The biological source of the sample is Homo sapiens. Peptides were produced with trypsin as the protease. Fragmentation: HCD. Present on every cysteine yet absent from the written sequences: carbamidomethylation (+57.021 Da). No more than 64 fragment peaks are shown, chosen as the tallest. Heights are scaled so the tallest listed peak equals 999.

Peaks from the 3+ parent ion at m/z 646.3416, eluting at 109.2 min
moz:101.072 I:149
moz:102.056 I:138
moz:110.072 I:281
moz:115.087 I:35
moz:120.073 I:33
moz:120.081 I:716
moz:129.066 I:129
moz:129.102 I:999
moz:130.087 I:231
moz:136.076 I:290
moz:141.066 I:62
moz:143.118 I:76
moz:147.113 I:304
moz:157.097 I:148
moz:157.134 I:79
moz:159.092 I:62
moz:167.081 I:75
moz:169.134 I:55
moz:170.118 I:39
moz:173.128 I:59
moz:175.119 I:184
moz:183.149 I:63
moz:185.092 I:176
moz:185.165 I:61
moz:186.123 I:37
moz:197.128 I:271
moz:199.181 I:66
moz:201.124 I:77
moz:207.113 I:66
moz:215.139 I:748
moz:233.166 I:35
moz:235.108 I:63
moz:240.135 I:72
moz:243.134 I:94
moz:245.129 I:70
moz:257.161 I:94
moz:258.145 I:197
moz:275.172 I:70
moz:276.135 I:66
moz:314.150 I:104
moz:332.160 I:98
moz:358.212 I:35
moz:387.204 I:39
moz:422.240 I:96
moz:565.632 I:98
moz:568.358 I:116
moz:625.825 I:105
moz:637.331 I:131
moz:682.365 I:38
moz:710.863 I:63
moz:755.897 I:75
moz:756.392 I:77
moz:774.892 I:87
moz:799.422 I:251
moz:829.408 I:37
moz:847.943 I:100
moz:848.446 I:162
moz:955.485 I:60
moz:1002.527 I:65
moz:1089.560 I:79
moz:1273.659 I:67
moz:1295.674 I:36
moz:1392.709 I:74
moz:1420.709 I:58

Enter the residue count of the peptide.
It has 17 residues.

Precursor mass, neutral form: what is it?
Neutral mass: 1936.003 Da; formula: (m/z − 1.00728) × 3.

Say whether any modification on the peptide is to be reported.
The answer is no.

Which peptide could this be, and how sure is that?
- ELPSFLGKRTDEAAFQK (prob. 0.99)

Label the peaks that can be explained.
[(147.11, "y1"), (275.17, "y2"), (422.24, "y3"), (625.83, "y11^2"), (682.37, "y12^2"), (755.90, "y13^2"), (799.42, "y14^2"), (847.94, "y15^2"), (565.63, "y15^3"), (243.13, "b2"), (129.10, "y1-18"), (130.09, "y1-17"), (257.16, "y2-18"), (258.15, "y2-17"), (102.06, "a1"), (215.14, "a2"), (314.15, "PSF-18 internal"), (332.16, "PSF internal"), (101.07, "Q immonium"), (120.08, "F immonium"), (756.39, "y13^2+i"), (848.45, "y15^2+i")]